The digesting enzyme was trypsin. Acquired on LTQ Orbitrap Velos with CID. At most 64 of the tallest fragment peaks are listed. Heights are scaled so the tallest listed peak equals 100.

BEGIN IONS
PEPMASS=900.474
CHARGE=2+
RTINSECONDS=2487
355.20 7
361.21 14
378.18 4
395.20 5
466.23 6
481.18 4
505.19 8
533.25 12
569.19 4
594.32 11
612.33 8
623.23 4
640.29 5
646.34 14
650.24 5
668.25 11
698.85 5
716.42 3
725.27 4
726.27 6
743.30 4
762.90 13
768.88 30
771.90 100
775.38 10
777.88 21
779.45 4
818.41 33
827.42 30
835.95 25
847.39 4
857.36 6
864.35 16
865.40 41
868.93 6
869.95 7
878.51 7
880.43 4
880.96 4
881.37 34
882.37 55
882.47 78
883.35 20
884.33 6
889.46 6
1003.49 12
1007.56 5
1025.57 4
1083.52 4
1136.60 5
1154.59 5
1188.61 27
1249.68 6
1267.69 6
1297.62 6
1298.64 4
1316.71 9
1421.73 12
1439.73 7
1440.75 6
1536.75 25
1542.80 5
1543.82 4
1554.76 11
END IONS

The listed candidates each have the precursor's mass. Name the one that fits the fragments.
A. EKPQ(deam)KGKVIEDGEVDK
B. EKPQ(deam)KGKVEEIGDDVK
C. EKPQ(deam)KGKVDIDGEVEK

Pick B, EKPQ(deam)KGKVEEIGDDVK. Count the b and y ions that match: 11 for A, 19 for B and 10 for C.

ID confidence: secure, 98%
Marked peaks: 361.21 y3+ +DVK | 533.25 y5+ +GD | 646.34 y6+ +I | 775.38 y7+ +E | 1003.49 y9+ +VE | 1188.61 y11+ +GK | 1316.71 y12+ +K | 1542.80 y14+ +PQ(deam) | 771.90 y14++ | 835.95 y15++ +K | 355.20 b3+ +EKP | 612.33 b5+ +Q(deam)K | 1025.57 b9+ | 1154.59 b10+ +E | 1267.69 b11+ +I | 1439.73 b13+ +GD | 1554.76 b14+ +D | 777.88 b14++ | 827.42 b15++ +V | 762.90 y14-H2O++ | 466.23 b4-H2O+ | 594.32 b5-H2O+ | 878.51 b8-H2O+ | 1007.56 b9-H2O+ | 1136.60 b10-H2O+ | 1249.68 b11-H2O+ | 1421.73 b13-H2O+ | 1536.75 b14-H2O+ | 768.88 b14-H2O++ | 818.41 b15-H2O++